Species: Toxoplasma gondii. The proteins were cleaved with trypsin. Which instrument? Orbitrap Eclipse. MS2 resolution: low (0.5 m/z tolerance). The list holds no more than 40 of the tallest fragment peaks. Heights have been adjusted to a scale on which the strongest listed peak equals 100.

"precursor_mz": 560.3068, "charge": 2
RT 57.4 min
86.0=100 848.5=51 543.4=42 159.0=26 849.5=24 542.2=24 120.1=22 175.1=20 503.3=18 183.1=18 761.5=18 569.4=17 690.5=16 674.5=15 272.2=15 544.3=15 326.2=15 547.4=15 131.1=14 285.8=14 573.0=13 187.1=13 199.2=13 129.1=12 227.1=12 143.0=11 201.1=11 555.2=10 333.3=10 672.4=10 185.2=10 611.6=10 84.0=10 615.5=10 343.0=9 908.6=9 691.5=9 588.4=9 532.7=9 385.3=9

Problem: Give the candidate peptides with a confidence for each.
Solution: SAISAFPLDAK (99%)

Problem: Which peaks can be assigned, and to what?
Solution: 86.0 = imm. L/I, 120.1 = imm. F, 129.1 = y1-18, 131.1 = a2, 159.0 = b2, 272.2 = b3, 333.3 = y3, 543.4 = y5, 544.3 = y5 isotope, 672.4 = y6-18, 674.5 = b7, 690.5 = y6, 761.5 = y7, 848.5 = y8, 849.5 = y8 isotope

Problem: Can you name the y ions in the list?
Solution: y3, y5, y6, y7 and y8.